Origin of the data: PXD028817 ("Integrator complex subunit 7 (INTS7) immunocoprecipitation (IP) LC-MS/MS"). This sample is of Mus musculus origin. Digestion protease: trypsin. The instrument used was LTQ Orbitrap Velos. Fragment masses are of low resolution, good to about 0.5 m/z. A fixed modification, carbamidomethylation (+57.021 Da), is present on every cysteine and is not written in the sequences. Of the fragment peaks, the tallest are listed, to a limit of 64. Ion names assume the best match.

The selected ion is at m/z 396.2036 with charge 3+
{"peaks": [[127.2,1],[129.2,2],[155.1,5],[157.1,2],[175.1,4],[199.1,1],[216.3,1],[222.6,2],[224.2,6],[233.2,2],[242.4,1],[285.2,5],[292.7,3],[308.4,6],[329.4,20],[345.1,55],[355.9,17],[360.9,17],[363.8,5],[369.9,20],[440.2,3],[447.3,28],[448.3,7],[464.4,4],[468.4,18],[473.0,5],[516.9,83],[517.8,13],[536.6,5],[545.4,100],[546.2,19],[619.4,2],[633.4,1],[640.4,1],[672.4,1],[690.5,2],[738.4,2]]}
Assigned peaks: 175.1 is b2, 545.4 is y5, 546.2 is y5 iso1
Proposed peptide: SSAPTTPPSVDK - 0.85
Chemical formula: C50H83N13O20
Theoretical neutral mass: 1185.5877 Da
Error: +1.0 ppm
Intensity explained: 26%
Cleavages seen: 2 of 11
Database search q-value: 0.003
Protein match: Serine/threonine-protein phosphatase 2A 56 kDa regulatory subunit epsilon isoform (Ppp2r5e, Q61151)
Location: 2-13
Organism: Mus musculus
Observed mass: 1185.589 Da